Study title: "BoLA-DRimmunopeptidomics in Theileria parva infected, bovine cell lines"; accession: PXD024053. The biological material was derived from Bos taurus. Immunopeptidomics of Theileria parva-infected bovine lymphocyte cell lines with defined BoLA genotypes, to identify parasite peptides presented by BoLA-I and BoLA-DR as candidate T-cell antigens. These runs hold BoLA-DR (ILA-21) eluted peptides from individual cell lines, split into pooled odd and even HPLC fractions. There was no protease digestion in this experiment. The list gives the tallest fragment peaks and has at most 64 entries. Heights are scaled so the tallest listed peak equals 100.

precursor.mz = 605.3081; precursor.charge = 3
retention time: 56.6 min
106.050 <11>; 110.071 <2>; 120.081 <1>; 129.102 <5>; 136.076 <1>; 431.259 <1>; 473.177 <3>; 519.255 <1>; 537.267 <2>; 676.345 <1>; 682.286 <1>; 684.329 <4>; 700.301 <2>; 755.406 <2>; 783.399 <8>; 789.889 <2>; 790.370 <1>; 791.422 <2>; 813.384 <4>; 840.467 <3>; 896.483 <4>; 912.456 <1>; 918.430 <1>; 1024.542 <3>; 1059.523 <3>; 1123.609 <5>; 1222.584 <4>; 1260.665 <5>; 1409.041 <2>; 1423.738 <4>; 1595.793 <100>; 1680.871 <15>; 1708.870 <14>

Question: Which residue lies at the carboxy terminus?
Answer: S (serine).

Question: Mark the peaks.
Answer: b14 = 1595.793, a15 = 1680.871, b15 = 1708.870, y1 = 106.050, b7 = 783.399, b11 = 1260.665, b10 = 1123.609, b6 = 684.329, b8 = 896.483, b12 = 1423.738, b9 = 1024.542, internal HYGD = 473.177, b14-NH3²⁺ = 789.889, Imm-H = 110.071, a7 = 755.406, b5 = 537.267, Imm-F = 120.081, Imm-Y = 136.076, y8 = 918.430, y7 = 790.370, b5-H2O = 519.255

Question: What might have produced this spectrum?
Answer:
#1 TGSKYFVLQVHYGDIS: 99%

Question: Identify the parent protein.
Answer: Peptidyl-glycine alpha-amidating monooxygenase (PAM, P10731), residues 157 to 172.

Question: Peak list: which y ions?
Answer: y1, y7 and y8.

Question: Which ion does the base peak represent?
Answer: m/z 1595.793 is assigned as b14, that is, the first 14 residues (TGSKYFVLQVHYGD), charge 1+.

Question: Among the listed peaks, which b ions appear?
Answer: b5, b6, b7, b8, b9, b10, b11, b12, b14 and b15.